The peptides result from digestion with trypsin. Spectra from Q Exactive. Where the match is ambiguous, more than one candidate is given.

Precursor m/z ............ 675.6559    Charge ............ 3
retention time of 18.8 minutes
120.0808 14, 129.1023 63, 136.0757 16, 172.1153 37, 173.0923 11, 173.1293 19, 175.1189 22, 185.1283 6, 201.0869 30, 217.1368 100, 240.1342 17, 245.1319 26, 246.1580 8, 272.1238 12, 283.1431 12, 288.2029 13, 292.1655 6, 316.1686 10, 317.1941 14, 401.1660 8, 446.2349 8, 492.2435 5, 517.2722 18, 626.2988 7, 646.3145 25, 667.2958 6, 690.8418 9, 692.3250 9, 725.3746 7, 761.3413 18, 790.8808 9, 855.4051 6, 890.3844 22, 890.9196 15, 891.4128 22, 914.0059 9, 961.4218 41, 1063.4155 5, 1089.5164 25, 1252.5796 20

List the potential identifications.
1. MLAEAEKYKAEDEAEAAR | confident

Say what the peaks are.
136.0757	immonium Y
173.0923	internal-AE-CO
175.1189	y1
185.1283	internal-LA
201.0869	internal-AE
217.1368	a2
245.1319	b2
246.1580	y2
272.1238	internal-AEA
292.1655	internal-KY
316.1686	b3
317.1941	y3
401.1660	internal-AEAE
446.2349	y4
492.2435	internal-AEKY
517.2722	y5
646.3145	y6
690.8418	y12 2+
761.3413	y7
790.8808	y14 2+
855.4051	y15 2+
890.3844	y8
890.9196	y16 2+
961.4218	y9
1089.5164	y10
1252.5796	y11

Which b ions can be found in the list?
b2 and b3.